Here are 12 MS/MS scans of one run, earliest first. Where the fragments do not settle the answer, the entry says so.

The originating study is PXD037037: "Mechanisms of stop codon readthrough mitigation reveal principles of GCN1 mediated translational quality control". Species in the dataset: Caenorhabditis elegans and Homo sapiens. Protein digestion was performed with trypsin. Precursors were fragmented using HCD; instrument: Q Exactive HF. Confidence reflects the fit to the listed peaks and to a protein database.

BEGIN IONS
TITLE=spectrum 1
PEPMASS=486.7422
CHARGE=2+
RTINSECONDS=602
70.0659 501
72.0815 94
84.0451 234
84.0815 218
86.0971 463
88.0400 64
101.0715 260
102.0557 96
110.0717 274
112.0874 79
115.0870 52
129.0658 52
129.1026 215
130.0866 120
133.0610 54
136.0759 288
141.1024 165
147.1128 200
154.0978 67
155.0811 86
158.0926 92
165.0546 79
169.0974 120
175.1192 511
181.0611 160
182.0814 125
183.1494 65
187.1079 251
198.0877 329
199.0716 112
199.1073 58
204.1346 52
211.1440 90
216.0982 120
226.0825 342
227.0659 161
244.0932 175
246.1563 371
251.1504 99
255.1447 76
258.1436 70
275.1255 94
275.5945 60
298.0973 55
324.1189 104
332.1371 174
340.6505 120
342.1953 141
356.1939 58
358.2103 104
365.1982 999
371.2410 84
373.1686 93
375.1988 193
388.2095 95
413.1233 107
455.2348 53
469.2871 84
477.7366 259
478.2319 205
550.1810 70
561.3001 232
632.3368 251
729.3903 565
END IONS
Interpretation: QDPAK[Carboxymethyl]EAR (75%)
Fragment matches: y1 175.1192; y2 246.1563; y3 375.1988; y4 561.3001; y5 632.3368; y6 729.3903; y6++ 365.1982; b2 244.0932; y1-NH3 158.0926; y6-H2O++ 356.1939; b2-H2O 226.0825; b2-NH3 227.0659; b3-NH3 324.1189; a1 101.0715; a2 216.0982; prec-H2O++ 477.7366; prec-NH3++ 478.2319; internal PA-CO 141.1024; internal PA 169.0974; internal AK[Carboxymethyl] 258.1436; P immonium 70.0659; E-H2O immonium 84.0451; D immonium 88.0400; E immonium 102.0557; R-NH3 immonium 112.0874

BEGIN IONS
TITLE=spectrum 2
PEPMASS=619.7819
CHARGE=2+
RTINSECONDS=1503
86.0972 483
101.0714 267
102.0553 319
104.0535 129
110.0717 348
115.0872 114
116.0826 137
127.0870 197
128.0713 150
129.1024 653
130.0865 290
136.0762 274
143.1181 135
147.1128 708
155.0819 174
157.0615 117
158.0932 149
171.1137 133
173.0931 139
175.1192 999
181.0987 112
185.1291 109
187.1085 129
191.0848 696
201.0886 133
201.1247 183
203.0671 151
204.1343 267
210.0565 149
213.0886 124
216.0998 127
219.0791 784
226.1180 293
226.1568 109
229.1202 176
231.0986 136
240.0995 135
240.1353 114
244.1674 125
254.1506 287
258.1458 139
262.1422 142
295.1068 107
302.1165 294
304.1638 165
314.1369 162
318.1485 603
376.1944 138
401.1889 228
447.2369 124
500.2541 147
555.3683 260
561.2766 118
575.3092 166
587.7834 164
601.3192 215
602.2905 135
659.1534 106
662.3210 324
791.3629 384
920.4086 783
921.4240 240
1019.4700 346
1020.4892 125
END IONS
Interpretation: M[Oxidation]AVEETNASNR isolated at M+1 (99%)
Elemental formula: C47H80N16O21S; Protein: Leucine-rich PPR motif-containing protein, mitochondrial (mma-1, Q17974); Stretches of unproven order: M1-A2, S9-N10
Fragment matches: y1 175.1192; y3 376.1944; y4 447.2369; y5 561.2766; y6 662.3210; y7 791.3629; y8 920.4086; y9 1019.4700; b2 219.0791; b3 318.1485; y1-NH3 158.0932; b2-CH4SO 155.0819; b3-CH4SO 254.1506; a2 191.0848; E immonium 102.0553; M immonium 104.0535

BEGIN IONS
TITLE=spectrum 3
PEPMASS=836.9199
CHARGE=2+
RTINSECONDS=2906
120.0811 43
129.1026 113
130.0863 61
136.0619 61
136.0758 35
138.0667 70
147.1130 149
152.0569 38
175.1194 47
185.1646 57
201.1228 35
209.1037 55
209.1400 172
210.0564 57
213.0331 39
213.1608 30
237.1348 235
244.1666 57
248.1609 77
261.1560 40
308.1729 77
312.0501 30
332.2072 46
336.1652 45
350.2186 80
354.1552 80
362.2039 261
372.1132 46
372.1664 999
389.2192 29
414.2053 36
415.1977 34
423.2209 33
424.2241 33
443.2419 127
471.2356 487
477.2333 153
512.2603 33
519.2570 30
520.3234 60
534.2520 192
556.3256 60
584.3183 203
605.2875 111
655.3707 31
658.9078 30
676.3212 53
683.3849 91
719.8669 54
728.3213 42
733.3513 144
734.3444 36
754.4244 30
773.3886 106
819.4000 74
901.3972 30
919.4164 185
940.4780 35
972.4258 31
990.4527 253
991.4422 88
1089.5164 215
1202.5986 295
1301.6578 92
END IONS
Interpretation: YAHVIVAGEGAAGN[Deamidated]NTK (95%)
Elemental formula: C72H113N21O25; Error: +2.1 ppm; Protein: Peptidase M16 N-terminal domain-containing protein (ucr-2.2, Q22370); Stretches of unproven order: Y1-A2, G8-E9
Fragment matches: y1 147.1130; y2 248.1609; y3 362.2039; y4 477.2333; y5 534.2520; y6 605.2875; y7 676.3212; y8 733.3513; y10 919.4164; y11 990.4527; y12 1089.5164; y13 1202.5986; y14 1301.6578; y15++ 719.8669; b3 372.1664; b4 471.2356; b5 584.3183; b6 683.3849; b7 754.4244; b9 940.4780; y1-H2O 129.1026; y1-NH3 130.0863; y10-H2O 901.3972; y11-H2O 972.4258; b3-H2O 354.1552; a4 443.2419; a5 556.3256; internal VI-CO 185.1646; internal AH 209.1037; internal HV-CO 209.1400; internal VI 213.1608; internal HV 237.1348; internal AHV 308.1729; internal HVI 350.2186; Y immonium 136.0758

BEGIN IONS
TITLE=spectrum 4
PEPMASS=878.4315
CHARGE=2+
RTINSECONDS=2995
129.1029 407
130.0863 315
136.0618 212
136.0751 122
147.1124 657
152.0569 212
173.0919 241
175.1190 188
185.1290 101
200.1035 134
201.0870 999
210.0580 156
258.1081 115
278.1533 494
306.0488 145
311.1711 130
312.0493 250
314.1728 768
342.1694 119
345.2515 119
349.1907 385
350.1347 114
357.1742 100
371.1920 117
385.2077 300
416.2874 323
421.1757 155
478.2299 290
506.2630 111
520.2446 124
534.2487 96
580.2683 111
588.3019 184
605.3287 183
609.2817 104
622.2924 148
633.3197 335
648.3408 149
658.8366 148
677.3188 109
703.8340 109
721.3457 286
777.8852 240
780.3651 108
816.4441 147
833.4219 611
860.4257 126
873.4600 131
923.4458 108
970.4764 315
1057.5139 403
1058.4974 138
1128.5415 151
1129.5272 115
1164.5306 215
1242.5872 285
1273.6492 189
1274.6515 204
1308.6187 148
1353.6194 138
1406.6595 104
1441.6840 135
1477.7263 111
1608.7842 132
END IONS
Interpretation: AELAQNASHGQGIEAMK isolated at M+1 (99%)
Elemental formula: C72H119N23O26S; Protein: Small ribosomal subunit protein mS26 (mrps-26, Q95QS3); Stretches of unproven order: A1-E2, G10-Q11
Fragment matches: y1 147.1124; y2 278.1533; y3 349.1907; y4 478.2299; y6 648.3408; y8 833.4219; y9 970.4764; y10 1057.5139; y11 1128.5415; y12 1242.5872; y14 1441.6840; y14++ 721.3457; y15++ 777.8852; b2 201.0870; b3 314.1728; b4 385.2077; b12 1164.5306; b14 1406.6595; b14++ 703.8340; b15 1477.7263; y1-H2O 129.1029; y1-NH3 130.0863; y10-H2O++ 520.2446; y13-NH3 1353.6194; y13-NH3++ 677.3188; a2 173.0919; internal LA 185.1290; internal AQ 200.1035; internal GIEA 371.1920

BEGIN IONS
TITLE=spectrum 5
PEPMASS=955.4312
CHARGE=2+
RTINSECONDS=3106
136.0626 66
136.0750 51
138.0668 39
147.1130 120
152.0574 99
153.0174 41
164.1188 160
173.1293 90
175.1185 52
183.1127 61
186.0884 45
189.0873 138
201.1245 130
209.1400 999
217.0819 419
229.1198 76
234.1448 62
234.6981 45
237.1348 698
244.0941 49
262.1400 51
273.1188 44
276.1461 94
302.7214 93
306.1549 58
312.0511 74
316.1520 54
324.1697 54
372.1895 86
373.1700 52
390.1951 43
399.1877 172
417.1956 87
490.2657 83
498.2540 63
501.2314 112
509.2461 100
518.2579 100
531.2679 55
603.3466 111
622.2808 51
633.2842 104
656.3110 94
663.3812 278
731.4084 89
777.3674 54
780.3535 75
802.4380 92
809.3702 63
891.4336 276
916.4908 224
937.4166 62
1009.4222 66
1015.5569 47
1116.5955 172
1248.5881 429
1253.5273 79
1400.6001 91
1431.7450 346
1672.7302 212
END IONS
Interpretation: HVSGGAFSSANNFDQQDK isolated at M+1 (99%)
Elemental formula: C80H117N25O30; Protein: ATP-dependent RNA helicase glh-4 (glh-4, O76743); Stretches of unproven order: H1-V2, G4-A6, S8-N12
Fragment matches: y1 147.1130; y2 262.1400; y3 390.1951; y4 518.2579; y5 633.2842; y6 780.3535; y11 1253.5273; y12 1400.6001; y16 1672.7302; b2 237.1348; b3 324.1697; b6 509.2461; b7 656.3110; y3-H2O 372.1895; y3-NH3 373.1700; y4-NH3 501.2314; b3-H2O 306.1549; a2 209.1400; internal GGA 186.0884; internal SAN 273.1188

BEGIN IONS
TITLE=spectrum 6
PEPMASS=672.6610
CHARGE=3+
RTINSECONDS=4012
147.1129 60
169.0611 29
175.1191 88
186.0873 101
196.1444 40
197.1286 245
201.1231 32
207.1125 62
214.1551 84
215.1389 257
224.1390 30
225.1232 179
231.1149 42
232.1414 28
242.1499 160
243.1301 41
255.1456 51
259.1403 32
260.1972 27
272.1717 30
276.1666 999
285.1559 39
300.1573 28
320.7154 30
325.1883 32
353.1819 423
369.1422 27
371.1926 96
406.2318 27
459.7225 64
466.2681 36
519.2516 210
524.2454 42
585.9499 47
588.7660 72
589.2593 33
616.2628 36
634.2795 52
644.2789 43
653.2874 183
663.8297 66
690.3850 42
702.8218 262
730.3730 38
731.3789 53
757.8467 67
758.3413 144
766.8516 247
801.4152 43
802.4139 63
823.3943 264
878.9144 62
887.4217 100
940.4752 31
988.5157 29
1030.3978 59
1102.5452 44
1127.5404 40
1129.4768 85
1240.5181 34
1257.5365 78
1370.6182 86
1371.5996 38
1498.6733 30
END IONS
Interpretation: ELQLQVEEEQRN[Deamidated]GADTR (99%)
Elemental formula: C81H134N26O34; Error: +2.8 ppm; Protein: Myosin-4 (unc-54, P02566); Stretches of unproven order: E1-L2, Q10-R11, G13-D15
Fragment matches: y1 175.1191; y2 276.1666; y5 519.2516; y6 634.2795; y8++ 459.7225; y9++ 524.2454; y10++ 588.7660; y11++ 653.2874; y12++ 702.8218; y13++ 766.8516; y14++ 823.3943; y15++ 887.4217; b3 371.1926; y2-NH3 259.1403; y6-H2O 616.2628; y11-H2O++ 644.2789; y13-H2O++ 757.8467; y13-NH3++ 758.3413; y15-NH3++ 878.9144; b2-H2O 225.1232; b3-H2O 353.1819; b4-H2O 466.2681; a2 215.1389; internal LQ-CO 214.1551; internal LQ 242.1499

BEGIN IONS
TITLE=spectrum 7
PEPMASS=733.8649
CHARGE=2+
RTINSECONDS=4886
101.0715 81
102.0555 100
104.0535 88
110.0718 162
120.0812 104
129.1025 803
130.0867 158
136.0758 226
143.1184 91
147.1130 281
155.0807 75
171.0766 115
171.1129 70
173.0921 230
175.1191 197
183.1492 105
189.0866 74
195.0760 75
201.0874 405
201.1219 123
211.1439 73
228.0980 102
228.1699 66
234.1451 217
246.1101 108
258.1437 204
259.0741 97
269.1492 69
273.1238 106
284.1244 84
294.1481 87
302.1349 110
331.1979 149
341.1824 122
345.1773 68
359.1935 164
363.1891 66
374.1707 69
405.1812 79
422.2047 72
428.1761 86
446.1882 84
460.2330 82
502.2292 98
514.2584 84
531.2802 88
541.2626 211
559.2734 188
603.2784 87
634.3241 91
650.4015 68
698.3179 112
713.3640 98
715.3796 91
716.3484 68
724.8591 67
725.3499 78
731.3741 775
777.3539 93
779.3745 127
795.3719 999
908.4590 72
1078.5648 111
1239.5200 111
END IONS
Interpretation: AETSGLIPP[Oxidation]YQM[Oxidation]K (70%)
Fragment matches: y1 147.1130; y2 294.1481; y3 422.2047; y5 698.3179; y6 795.3719; y7 908.4590; y9 1078.5648; b2 201.0874; b3 302.1349; b5 446.1882; b6 559.2734; y1-H2O 129.1025; y1-NH3 130.0867; y3-NH3 405.1812; y5-CH4SO 634.3241; y6-CH4SO 731.3741; b3-H2O 284.1244; b5-H2O 428.1761; b6-H2O 541.2626; a2 173.0921; a6 531.2802; prec-H2O++ 724.8591; prec-NH3++ 725.3499; internal GL-CO 143.1184; internal TS-H2O 171.0766; internal GL 171.1129; internal IP-CO 183.1492; internal TS 189.0866; internal IP 211.1439; internal TSG-H2O 228.0980; internal TSG 246.1101; internal SGL 258.1437; internal TSGL 359.1935; internal PP[Oxidation]Y 374.1707; internal PP[Oxidation]YQ 502.2292; Q immonium 101.0715; E immonium 102.0555; M immonium 104.0535; Y immonium 136.0758

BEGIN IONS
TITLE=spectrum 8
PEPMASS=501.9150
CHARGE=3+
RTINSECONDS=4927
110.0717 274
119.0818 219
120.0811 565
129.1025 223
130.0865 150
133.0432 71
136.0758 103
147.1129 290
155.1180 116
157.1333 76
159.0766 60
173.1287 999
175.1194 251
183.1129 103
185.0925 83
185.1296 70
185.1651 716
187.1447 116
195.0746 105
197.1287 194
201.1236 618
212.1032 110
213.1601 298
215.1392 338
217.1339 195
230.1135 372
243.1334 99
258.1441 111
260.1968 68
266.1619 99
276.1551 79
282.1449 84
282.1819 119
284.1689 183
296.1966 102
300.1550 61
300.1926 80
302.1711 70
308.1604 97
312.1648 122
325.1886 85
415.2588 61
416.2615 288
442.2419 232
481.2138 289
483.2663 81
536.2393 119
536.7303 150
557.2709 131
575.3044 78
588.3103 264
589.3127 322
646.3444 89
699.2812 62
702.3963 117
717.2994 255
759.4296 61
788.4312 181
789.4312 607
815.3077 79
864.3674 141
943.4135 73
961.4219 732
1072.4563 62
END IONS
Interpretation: LSITQPFC[Carbamidomethyl]DGTHK (99%)
Elemental formula: C65H102N18O21S; Error: +2.9 ppm; Protein: Iron-binding zinc finger CDGSH type domain-containing protein (cisd-3.2, Q9BKQ9); Stretches of unproven order: L1-S2, I3-T4, G10-T11
Fragment matches: y1 147.1129; y2 284.1689; y4 442.2419; y5 557.2709; y6 717.2994; y7 864.3674; y8 961.4219; y8++ 481.2138; b2 201.1236; b4 415.2588; y1-H2O 129.1025; y1-NH3 130.0865; y2-H2O 266.1619; y8-H2O 943.4135; y9-NH3 1072.4563; y9-H2O++ 536.2393; y9-NH3++ 536.7303; b2-H2O 183.1129; b3-H2O 296.1966; a2 173.1287; internal GT 159.0766; internal IT-CO 187.1447; internal IT-H2O 197.1287; internal TQ-H2O 212.1032; internal IT 215.1392; internal TQ 230.1135; internal SIT 302.1711; H immonium 110.0717; F immonium 120.0811; C(cam) immonium 133.0432

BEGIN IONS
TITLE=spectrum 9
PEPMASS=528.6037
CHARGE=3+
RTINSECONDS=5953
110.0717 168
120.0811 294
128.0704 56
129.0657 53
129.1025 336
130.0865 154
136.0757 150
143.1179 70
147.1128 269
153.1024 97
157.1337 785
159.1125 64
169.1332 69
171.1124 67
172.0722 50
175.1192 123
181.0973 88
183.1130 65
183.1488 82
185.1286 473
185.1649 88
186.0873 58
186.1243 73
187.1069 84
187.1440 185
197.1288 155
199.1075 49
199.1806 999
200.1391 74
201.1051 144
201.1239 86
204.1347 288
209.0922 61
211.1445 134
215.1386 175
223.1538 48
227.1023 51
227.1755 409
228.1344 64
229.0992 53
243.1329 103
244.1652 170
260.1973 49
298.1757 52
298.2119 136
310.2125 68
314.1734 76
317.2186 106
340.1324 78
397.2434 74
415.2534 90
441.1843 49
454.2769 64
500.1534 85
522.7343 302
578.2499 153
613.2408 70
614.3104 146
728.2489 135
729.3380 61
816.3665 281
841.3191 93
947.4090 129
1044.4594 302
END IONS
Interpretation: LLAIEPMSDC[Carbamidomethyl]HIGK (99%)
Elemental formula: C68H114N18O21S2; Error: +2.9 ppm; Protein: Mitochondrial import receptor subunit tomm-70 (tomm-70, Q02335); Stretches of unproven order: I4-E5
Fragment matches: y1 147.1128; y2 204.1347; y3 317.2186; y3++ 159.1125; y4 454.2769; y5 614.3104; y6 729.3380; y7 816.3665; y8 947.4090; y9 1044.4594; y9++ 522.7343; b2 227.1755; b3 298.2119; y1-H2O 129.1025; y1-NH3 130.0865; y2-H2O 186.1243; y2-NH3 187.1069; y10-H2O++ 578.2499; a2 199.1806; internal IG-CO 143.1179; internal LA-CO 157.1337; internal IG 171.1124; internal LA 185.1286; internal EP-CO 199.1075; internal PM-CO 201.1051; internal EP-H2O 209.0922; internal IE-CO 215.1386; internal EP 227.1023; internal PM 229.0992; internal IE 243.1329; internal AIE 314.1734; internal SDC[Carbamidomethyl]H 500.1534; internal PMSDC[Carbamidomethyl]H 728.2489; H immonium 110.0717

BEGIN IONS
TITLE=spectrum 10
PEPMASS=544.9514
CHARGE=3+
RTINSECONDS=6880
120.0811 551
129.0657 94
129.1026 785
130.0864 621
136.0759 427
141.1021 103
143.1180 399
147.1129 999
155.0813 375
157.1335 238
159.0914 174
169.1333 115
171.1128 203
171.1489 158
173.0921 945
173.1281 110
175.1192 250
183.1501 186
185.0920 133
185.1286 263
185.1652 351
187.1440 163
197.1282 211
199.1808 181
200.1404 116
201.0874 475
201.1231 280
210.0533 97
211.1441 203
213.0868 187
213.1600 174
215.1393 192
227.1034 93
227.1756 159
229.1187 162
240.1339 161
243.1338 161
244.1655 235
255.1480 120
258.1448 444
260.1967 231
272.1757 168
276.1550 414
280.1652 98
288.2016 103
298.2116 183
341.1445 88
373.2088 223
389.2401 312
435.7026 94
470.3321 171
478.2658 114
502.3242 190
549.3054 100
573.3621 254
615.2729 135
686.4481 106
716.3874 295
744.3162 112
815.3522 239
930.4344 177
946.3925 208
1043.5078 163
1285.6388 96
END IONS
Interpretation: AEEEREAMLALLEK isolated at M+1 (99%)
Elemental formula: C69H118N18O25S; Protein: Uncharacterized protein (CELE_ZK1053.2, O45994); Stretches of unproven order: A1-E2, E3-R5
Fragment matches: y1 147.1129; y2 276.1550; y3 389.2401; y4 502.3242; y5 573.3621; y6 686.4481; y12++ 716.3874; b2 201.0874; b5 615.2729; b6 744.3162; b7 815.3522; b8 946.3925; y1-H2O 129.1026; y1-NH3 130.0864; y2-H2O 258.1448; a2 173.0921; internal LAL 298.2116

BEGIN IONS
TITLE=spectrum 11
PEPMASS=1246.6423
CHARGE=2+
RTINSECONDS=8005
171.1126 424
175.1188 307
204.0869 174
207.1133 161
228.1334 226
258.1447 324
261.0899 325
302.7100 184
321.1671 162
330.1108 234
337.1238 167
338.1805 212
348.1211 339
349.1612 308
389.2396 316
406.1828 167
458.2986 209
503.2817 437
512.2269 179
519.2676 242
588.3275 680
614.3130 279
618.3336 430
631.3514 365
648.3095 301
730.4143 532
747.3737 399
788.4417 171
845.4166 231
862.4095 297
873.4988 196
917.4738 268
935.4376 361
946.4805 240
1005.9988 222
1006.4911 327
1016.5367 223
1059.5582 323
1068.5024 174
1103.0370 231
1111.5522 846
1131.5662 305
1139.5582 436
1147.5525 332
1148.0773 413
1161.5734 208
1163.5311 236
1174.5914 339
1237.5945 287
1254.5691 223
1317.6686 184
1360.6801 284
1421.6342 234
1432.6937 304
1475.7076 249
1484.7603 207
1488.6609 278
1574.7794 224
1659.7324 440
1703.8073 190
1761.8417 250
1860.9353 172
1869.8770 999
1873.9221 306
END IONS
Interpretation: VAVPNHGLEVDSVDLTDVQNLEK isolated at M+1 (99%)
Elemental formula: C107H175N29O39; Protein: Putative cystathionine gamma-lyase 2 (cth-2, P55216); Stretches of unproven order: V1-A2, P4-N5, G7-L8, S12-V13, L21-K23
Fragment matches: y3 389.2396; y4 503.2817; y5 631.3514; y6 730.4143; y7 845.4166; y8 946.4805; y9 1059.5582; y10 1174.5914; y12 1360.6801; y13 1475.7076; y14 1574.7794; y15 1703.8073; y17 1873.9221; y18++ 1005.9988; y20++ 1111.5522; b2 171.1126; b6 618.3336; b8 788.4417; b9 917.4738; b10 1016.5367; b11 1131.5662; b13 1317.6686; b14 1432.6937; b17 1761.8417; b18 1860.9353; y2-H2O 258.1447; y5-NH3 614.3130; y20-NH3++ 1103.0370; prec-NH3++ 1237.5945; internal VQ 228.1334; internal PNH 349.1612; internal PNHG 406.1828; internal PNHGL 519.2676; internal PNHGLE 648.3095

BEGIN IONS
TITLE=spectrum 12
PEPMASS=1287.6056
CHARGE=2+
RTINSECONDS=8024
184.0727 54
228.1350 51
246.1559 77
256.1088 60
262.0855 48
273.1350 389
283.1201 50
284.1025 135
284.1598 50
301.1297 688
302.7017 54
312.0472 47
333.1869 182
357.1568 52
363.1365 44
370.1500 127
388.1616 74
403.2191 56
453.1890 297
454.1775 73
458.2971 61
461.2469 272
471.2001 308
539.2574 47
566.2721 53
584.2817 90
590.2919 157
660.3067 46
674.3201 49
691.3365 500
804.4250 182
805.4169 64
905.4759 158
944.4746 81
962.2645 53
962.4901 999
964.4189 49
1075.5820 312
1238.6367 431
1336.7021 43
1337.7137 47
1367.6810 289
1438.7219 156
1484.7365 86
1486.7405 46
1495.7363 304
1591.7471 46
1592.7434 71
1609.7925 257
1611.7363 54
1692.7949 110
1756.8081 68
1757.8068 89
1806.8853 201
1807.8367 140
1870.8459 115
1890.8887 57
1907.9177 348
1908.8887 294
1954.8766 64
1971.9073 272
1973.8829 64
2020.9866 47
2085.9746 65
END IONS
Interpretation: NWSTITNM[Oxidation]NGAEYIGTITEQSAR isolated at M+1 (99%)
Elemental formula: C108H169N31O40S; Protein: SCP2 domain-containing protein (dhs-28, Q21481); Stretches of unproven order: N1-W2, T4-I5, A22-R23
Fragment matches: y2 246.1559; y3 333.1869; y4 461.2469; y5 590.2919; y6 691.3365; y7 804.4250; y8 905.4759; y9 962.4901; y10 1075.5820; y11 1238.6367; y12 1367.6810; y13 1438.7219; y14 1495.7363; y15 1609.7925; y16 1756.8081; y17 1870.8459; y18 1971.9073; b2 301.1297; b3 388.1616; b8 964.4189; y9-H2O 944.4746; y15-NH3 1592.7434; y18-CH4SO 1907.9177; y18-NH3 1954.8766; y19-CH4SO 2020.9866; b2-H2O 283.1201; b2-NH3 284.1025; b3-H2O 370.1500; b4-H2O 471.2001; b5-H2O 584.2817; a2 273.1350; internal NM[Oxidation] 262.0855; internal STIT 403.2191; y16 iso1 1757.8068